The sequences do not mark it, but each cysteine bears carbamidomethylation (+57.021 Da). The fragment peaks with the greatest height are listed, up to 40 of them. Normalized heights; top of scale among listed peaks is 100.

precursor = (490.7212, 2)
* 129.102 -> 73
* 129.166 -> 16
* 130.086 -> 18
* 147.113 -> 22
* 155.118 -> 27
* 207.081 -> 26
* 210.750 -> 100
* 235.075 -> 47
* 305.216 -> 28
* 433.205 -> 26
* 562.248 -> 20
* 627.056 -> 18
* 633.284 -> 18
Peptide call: M[Oxidation]SLAEDGNK, 99%
Elemental formula: C38H65N11O17S
Calculated monoisotopic mass: 979.4281 Da
Intensity explained: 57%
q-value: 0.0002
Protein match: DUF2147 domain-containing protein (H16_A3181, Q0K6W5)
Protein positions: 124-132
Stretches of unproven order: M1-S2, D6-N8
Marked peaks: 129.102 (y1-18) | 235.075 (b2) | 433.205 (y4) | 207.081 (a2) | 147.113 (y1) | 562.248 (y5) | 130.086 (y1-17) | 633.284 (y6)

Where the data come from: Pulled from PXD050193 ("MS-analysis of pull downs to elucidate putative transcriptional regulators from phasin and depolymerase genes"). The sample was prepared from Cupriavidus necator H16. Sample conditions: strain: Re2058/pCB113 (derived from H16); material: promoter pull-down eluate from crude protein extract; medium: mineral salts medium with canola oil and urea; treatment: promoter DNA pull-down. Digested with trypsin. The mass spectrometer was Q Exactive HF. Fragment peaks have been charge-reduced to 1+ wherever their charge could be determined.